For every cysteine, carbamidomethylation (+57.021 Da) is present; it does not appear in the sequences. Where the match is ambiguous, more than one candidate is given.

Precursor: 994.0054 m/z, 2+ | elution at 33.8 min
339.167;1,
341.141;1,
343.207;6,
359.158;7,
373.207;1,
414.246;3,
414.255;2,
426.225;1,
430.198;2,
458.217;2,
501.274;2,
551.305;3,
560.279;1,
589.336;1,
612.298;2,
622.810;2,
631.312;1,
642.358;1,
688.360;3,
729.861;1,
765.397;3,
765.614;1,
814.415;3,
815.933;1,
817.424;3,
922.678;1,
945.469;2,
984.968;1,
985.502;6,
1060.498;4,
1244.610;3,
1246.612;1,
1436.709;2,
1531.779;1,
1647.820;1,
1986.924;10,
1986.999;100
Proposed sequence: TGEAVATLAIDEGAHHAPAR
Conf.: very strong, 99%
Modifications: none; Chemical formula: C84H135N27O29; Calculated monoisotopic mass: 1985.9919 Da; Error: +2.2 ppm; Intensity explained: 81%; Bonds covered: 10 of 19; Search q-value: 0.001; Source protein: Acyl-CoA dehydrogenase, short-chain specific (CCNA_02129, A0A0H3C889); Measured neutral mass: 1985.996 Da; Residues the ladder does not order: T1-A4, A6-L8, E12-A14, P18-R20
Ion assignments: 343.207 y3, 414.246 y4, 551.305 y5, 688.360 y6, 945.469 y9, 1060.498 y10, 1244.610 y12, 622.810 y12^2, 765.397 y15^2, 359.158 b4, 458.217 b5, 814.415 b9, 1436.709 b15, 341.141 b4-H2O, 612.298 b7-H2O, 985.502 precursor-NH3^2, 1986.999 precursor

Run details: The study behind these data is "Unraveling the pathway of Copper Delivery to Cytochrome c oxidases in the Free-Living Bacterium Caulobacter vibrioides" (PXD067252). This one is from Caulobacter vibrioides NA1000. Sample conditions: strain: NA1000; material: whole cells. Protease: trypsin. What were the spectra measured on? timsTOF Pro.